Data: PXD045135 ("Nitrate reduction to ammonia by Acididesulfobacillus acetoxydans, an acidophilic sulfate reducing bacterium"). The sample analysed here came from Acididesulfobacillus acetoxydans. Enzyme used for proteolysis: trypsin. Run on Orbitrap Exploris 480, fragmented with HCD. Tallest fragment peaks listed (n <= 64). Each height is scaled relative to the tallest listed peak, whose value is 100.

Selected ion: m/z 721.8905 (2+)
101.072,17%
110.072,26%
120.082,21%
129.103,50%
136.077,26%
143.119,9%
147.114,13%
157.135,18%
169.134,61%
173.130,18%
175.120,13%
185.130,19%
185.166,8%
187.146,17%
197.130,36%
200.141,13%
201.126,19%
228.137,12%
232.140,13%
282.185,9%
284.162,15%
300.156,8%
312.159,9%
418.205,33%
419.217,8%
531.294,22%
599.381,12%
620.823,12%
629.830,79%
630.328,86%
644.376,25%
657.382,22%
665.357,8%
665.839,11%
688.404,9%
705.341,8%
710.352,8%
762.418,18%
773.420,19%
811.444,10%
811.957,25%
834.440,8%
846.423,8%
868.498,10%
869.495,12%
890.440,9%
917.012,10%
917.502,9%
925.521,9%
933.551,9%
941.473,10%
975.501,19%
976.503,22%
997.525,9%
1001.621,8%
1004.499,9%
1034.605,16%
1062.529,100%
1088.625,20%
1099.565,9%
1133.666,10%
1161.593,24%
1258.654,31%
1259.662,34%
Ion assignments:
157.135  a(2)+
175.120  y(1)+
185.130  b(2)+
232.140  y(2)+
282.185  b(3)+
284.162  internal PVS
300.156  internal LGE
418.205  y(4)+
531.294  y(5)+
620.823  y(11)-H2O++
629.830  y(11)++
630.328  y(11)++ iso1
644.376  y(6)+
665.357  y(12)++
773.420  y(7)+
975.501  y(8)+
976.503  y(8)+ iso1
1062.529  y(9)+
1161.593  y(10)+
1258.654  y(11)+
1259.662  y(11)+ iso1
Leading candidate: IAPVSW(ox)ELLGEGR
Probability correct: 90%
Mods: oxidation on W6
Molecular formula: C65H103N17O20
Share of listed intensity explained: 48%
Bond coverage: 11 of 12
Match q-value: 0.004
Protein match: Electron transfer flavoprotein subunit alpha (DEACI_2542, A0A8S0WGG4)
Stretches of unproven order: G10-E11